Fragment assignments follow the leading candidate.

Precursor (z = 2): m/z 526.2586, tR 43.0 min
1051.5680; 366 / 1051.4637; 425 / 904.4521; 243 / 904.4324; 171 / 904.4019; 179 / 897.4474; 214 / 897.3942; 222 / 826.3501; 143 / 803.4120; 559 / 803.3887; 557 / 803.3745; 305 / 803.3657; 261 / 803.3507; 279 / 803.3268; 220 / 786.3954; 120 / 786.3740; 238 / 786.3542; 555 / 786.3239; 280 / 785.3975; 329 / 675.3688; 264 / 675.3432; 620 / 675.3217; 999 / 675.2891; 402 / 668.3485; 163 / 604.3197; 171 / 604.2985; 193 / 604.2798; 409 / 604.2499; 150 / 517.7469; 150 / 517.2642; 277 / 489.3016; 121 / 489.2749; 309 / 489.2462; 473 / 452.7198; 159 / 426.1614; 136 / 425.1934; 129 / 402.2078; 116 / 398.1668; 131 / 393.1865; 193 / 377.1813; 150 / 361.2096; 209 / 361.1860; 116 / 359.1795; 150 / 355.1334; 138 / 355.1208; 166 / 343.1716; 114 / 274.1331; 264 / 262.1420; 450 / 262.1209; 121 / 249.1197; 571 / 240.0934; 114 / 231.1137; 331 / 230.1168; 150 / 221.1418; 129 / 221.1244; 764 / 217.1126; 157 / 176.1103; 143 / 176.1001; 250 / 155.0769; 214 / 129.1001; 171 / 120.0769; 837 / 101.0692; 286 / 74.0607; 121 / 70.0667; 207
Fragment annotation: [(262.1420, "y2 +DK"), (361.2096, "y3 +V"), (489.2749, "y5 +GA"), (604.2985, "y6 +D"), (675.3217, "y7 +A"), (803.3887, "y8 +Q"), (402.2078, "y8²⁺"), (904.4324, "y9 +T"), (452.7198, "y9²⁺"), (249.1197, "b2 +FT"), (377.1813, "b3 +Q"), (129.1001, "y1-H2O"), (785.3975, "y8-H2O"), (786.3542, "y8-NH3"), (393.1865, "y8-H2O²⁺"), (231.1137, "b2-H2O"), (359.1795, "b3-H2O"), (120.0769, "a1"), (221.1244, "a2"), (517.2642, "precursor-H2O²⁺"), (517.7469, "precursor-NH3²⁺"), (230.1168, "internal TQ"), (74.0607, "imm T"), (101.0692, "imm Q")]
Call: FTQADGAVDK (secure)
Bond coverage: 7 of 9
Order not fixed by the main ion series: G6-A7, D9-K10

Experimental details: Recorded for this sample: organism: Lactobacillus reuteri; strain: ATCC 23272; material: cell pellet; time: 60 h growth; medium: MRS broth, anaerobic. Peptides were generated by digestion with trypsin. MS instrument: TripleTOF 5600.